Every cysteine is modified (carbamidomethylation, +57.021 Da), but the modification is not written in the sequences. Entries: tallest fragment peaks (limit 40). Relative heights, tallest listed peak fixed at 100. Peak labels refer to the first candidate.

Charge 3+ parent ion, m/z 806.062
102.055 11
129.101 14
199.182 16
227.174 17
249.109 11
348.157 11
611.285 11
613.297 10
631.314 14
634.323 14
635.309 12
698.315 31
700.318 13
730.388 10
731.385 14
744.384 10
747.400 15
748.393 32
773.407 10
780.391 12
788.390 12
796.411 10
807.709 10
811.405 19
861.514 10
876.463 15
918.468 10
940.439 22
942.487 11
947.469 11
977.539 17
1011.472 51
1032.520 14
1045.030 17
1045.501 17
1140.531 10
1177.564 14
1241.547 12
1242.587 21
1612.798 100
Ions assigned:
102.06	E immonium
348.16	b3
611.29	y5
631.31	b6-18
698.32	y6
730.39	b7-18
747.40	y7-64
748.39	b7
811.41	y7
940.44	y8
1011.47	y9
1140.53	y10
1177.56	y11-64
1241.55	y11
Shortlist: {"M[Oxidation]TVSTLVLGEGATEAEISM[Oxidation]TSTR": "highly likely, 90%"}
Calculated monoisotopic mass: 2415.1509 Da
Explained intensity: 38%
Bond coverage: 9 of 22
Taxon: Homo sapiens

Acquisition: Species in the dataset: Homo sapiens and Trypanosoma cruzi cruzi. Digest: trypsin. Instrument used: TripleTOF 6600.